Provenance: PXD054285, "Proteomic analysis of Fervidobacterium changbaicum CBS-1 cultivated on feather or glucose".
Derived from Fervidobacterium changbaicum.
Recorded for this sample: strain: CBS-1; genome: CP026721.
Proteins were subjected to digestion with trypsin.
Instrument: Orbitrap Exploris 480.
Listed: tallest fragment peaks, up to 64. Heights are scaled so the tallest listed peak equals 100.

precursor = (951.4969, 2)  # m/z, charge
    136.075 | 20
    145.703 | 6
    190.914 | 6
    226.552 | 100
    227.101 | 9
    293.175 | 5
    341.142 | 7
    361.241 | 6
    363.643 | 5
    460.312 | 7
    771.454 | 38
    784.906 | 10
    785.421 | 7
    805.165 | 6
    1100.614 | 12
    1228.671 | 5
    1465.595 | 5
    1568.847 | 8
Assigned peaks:
mz,ion
136.075,Imm-Y
227.101,internal PE
341.142,internal PEN
361.241,y3
460.312,y4
771.454,y7
784.906,y15²⁺
1100.614,y10
1228.671,y12
Match: AVYPENGATEVPVDVTLK - 90%
PTMs: none
Chemical formula: C85H136N20O29
Calculated monoisotopic mass: 1900.9782 Da
Backbone bonds with an ion: 6 of 17
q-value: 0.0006
Source protein: Fibronectin type-III domain-containing protein (CBS1_06750, A0ABX5QSF4)
Position in protein: 652-669
Species: Fervidobacterium changbaicum
Order not shown by the fragments: A1-Y3, P4-N6, G7-A8, T9-V11, P12-D14, T16-K18